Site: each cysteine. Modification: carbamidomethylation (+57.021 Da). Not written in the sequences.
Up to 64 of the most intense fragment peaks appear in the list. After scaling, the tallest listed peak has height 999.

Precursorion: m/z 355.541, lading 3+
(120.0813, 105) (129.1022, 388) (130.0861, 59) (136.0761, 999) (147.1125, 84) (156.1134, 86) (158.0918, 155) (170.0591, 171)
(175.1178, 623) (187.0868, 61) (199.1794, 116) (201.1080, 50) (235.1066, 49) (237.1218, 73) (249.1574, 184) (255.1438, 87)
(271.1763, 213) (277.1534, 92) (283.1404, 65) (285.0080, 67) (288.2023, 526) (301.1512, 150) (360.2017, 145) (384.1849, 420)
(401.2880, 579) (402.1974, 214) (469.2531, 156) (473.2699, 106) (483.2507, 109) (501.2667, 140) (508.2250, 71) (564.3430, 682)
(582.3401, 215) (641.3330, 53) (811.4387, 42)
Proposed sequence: KGDTVYILR [99%]
Molecular formula: C48H81N13O14
Backbone bonds with an ion: 6 of 8
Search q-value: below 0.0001
Protein: Sorbin and SH3 domain-containing protein 2 (Sorbs2, O35413)
Position in protein: 982-990
Neutral mass: 1063.601 Da
Residues whose order the peaks leave open: K1-D3
Fragment matches:
m/z 136.0761: immonium Y
m/z 158.0918: y1-NH3+
m/z 175.1178: y1+
m/z 249.1574: int YI-CO
m/z 271.1763: y2-NH3+
m/z 277.1534: int YI
m/z 283.1404: b3-H2O+
m/z 288.2023: y2+
m/z 301.1512: b3+
m/z 384.1849: b4-H2O+
m/z 401.2880: y3+
m/z 402.1974: b4+
m/z 473.2699: a5+
m/z 483.2507: b5-H2O+
m/z 501.2667: b5+
m/z 564.3430: y4+

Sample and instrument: Sample species: Rattus norvegicus. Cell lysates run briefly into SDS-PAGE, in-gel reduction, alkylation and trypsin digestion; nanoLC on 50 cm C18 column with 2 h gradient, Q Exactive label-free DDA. Protease: trypsin. The instrument was Q Exactive.